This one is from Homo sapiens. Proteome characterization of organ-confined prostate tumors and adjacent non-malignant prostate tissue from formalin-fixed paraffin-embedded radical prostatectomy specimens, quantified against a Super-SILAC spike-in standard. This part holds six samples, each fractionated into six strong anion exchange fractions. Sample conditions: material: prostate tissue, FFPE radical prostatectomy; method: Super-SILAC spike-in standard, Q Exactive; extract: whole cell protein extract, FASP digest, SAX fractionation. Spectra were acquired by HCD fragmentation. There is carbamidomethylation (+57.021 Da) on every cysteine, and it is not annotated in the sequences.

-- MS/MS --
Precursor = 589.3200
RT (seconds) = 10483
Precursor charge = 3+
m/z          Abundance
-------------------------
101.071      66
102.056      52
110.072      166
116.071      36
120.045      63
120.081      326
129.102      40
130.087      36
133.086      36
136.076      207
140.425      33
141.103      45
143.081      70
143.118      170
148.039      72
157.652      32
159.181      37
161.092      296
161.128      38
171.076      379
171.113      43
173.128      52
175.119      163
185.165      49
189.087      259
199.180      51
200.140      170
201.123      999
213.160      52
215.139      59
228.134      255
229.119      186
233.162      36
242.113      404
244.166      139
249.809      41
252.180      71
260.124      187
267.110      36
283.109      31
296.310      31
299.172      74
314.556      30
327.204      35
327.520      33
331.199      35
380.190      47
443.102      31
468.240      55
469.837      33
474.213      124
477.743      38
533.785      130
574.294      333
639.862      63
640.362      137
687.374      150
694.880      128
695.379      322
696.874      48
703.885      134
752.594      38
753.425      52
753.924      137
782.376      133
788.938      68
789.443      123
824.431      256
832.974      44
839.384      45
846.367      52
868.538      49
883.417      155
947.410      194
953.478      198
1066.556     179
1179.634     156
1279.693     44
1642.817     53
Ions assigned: y1+ +R 175.119, y5+ 574.294, y6+ +I 687.374, y7+ +H 824.431, y8+ +E 953.478, y9+ +I 1066.556, y9++ 533.785, y10+ +L 1179.634, y11++ +V 639.862, y12++ +Q 703.885, y13++ +V 753.425, y14++ +A 788.938, b2+ +TS 189.087, b3+ +A 260.124, y8-H2O++ 468.240, y12-H2O++ 694.880, y12-NH3++ 695.379, b2-H2O+ 171.076, b3-H2O+ 242.113, a2+ 161.092, int(AV-CO) 143.118, int(AV) 171.113, int(VL-CO) 185.165, int(VQ-CO) 200.140, int(LD-CO) 201.123, int(VL) 213.160, int(VQ) 228.134, int(LD) 229.119, int(EH) 267.110, int(AVQ) 299.172, int(VQV) 327.204, int(IEH) 380.190, Q immonium 101.071, E immonium 102.056, H immonium 110.072, y11++ isotope 640.362, y13++ isotope 753.924, y14++ isotope 789.443
Candidate peptides:
1) TSAVQVLIEHIGNLDR at M+1	0.60
2) TSAVQ[Deamidated]VLIEHIGNLDR	0.30
The 1 Da shift has two readings: isotope or deamidation.
Protein match: Clathrin heavy chain 1 (CLTC, Q00610); Residues: 1079-1094; Precursor neutral mass: 1764.938 Da (M+1 peak)